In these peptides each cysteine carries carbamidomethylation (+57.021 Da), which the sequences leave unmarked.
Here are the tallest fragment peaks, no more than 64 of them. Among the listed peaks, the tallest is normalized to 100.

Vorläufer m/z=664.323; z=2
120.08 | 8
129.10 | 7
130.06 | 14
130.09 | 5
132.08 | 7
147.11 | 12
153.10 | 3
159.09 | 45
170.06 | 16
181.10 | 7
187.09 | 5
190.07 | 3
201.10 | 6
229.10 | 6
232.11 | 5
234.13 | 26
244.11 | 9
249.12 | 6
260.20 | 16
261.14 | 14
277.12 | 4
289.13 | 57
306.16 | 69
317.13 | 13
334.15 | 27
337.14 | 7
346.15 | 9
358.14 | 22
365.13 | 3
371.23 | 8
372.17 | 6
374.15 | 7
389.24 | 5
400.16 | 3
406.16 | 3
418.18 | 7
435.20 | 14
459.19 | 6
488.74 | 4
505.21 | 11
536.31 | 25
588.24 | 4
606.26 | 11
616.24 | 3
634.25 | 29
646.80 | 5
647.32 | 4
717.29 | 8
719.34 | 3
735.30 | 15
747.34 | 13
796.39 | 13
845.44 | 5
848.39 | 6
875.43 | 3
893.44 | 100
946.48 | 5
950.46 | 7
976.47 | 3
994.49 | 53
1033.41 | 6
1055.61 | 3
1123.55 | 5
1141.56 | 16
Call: WFTPMEFEIK
Conf.: 0.99
Modifications: none | Calculated mass: 1326.6318 Da | Explained intensity: 64% | Cleavages seen: 8 of 9 | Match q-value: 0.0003 | Neutral mass: 1326.631 Da | Order not shown by the fragments: M5-E6
Peak labels: immonium F = 120.08, y1-18 = 129.10, y1-17 = 130.09, y1 = 147.11, immonium W = 159.09, int(PM-28) = 201.10, int(PM) = 229.10, int(FT) = 249.12, y2 = 260.20, int(EF) = 277.12, a2 = 306.16, b2 = 334.15, int(PME) = 358.14, y3-18 = 371.23, y3 = 389.24, int(EFE) = 406.16, b3 = 435.20, int(TPME) = 459.19, y8-18^2 = 488.74, int(PMEF) = 505.21, y4 = 536.31, int(PMEFE) = 634.25, int(PMEFEI) = 747.34, y6 = 796.39, y7-18 = 875.43, y7 = 893.44, y8-18 = 976.47, y8 = 994.49, y9-18 = 1123.55, y9 = 1141.56

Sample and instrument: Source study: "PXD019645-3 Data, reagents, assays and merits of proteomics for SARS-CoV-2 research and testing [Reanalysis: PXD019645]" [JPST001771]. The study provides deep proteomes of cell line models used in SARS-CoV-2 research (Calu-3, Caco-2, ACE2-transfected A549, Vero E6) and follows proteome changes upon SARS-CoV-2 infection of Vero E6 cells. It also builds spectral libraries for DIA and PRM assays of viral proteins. Conditions of this sample: material: cells. Protease used: trypsin. The spectra were recorded on Orbitrap Fusion Lumos.